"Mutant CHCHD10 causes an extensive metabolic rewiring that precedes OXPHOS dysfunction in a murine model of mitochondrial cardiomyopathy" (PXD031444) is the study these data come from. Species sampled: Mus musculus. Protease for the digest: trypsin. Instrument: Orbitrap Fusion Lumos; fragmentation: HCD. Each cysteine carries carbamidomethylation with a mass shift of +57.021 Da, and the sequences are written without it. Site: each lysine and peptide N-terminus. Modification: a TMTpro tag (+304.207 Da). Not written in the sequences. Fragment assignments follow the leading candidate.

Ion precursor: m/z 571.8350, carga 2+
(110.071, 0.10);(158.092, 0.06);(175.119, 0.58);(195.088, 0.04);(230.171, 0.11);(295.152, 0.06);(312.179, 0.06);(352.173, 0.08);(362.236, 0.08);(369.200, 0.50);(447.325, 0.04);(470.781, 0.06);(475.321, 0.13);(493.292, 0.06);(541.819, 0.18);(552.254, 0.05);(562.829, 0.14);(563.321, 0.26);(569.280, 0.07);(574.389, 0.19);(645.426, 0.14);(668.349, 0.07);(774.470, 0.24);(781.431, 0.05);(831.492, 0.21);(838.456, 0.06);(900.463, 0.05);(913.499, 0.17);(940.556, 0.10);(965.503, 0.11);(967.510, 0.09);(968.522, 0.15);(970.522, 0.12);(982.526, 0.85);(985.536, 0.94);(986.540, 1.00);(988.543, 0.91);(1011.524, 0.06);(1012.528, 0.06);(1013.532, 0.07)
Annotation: 175.12: y1 +R | 312.18: y2 +H | 369.20: y3 +G | 569.28: y5 +AE | 668.35: y6 +V | 781.43: y7 +L | 362.24: b1 +G | 475.32: b2 +L | 574.39: b3 +V | 645.43: b4 +A | 774.47: b5 +E | 831.49: b6 +G | 158.09: y1-NH3 | 295.15: y2-NH3 | 352.17: y3-NH3 | 552.25: y5-NH3 | 447.33: a2 | 562.83: parent-H2O++ | 563.32: parent-NH3++ | 110.07: imm(H)
ID: GLVAEGHR (confident)
Precursor mass error: +2.3 ppm | Intensity explained: 38% | Backbone bonds with an ion: 7 of 7 | Order not shown by the fragments: none